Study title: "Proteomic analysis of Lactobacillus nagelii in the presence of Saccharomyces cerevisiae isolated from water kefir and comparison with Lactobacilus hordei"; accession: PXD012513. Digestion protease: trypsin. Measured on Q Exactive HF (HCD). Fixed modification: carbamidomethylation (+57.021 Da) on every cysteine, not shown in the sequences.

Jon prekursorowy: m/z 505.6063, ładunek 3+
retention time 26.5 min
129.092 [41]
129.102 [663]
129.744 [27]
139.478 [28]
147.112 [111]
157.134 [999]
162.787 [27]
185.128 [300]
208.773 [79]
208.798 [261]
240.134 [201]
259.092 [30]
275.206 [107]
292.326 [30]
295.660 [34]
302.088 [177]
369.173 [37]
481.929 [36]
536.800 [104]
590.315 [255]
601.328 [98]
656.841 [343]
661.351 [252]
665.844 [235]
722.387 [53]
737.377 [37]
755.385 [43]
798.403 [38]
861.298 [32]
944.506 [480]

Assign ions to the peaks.
y1-H2O at 129.10, y1 at 147.11, a2 at 157.13, b2 at 185.13, internal-EE at 259.09, y2 at 275.21, y5++ at 295.66, y13+++ at 481.93, y10++ at 536.80, y5 at 590.32, y11++ at 601.33, y12-H2O++ at 656.84, y6 at 661.35, y12++ at 665.84, y13++ at 722.39, b7-H2O at 737.38, b7 at 755.39, y9 at 944.51

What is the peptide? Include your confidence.
ALEEKPSVAGEEKK
Match confidence: secure, 99%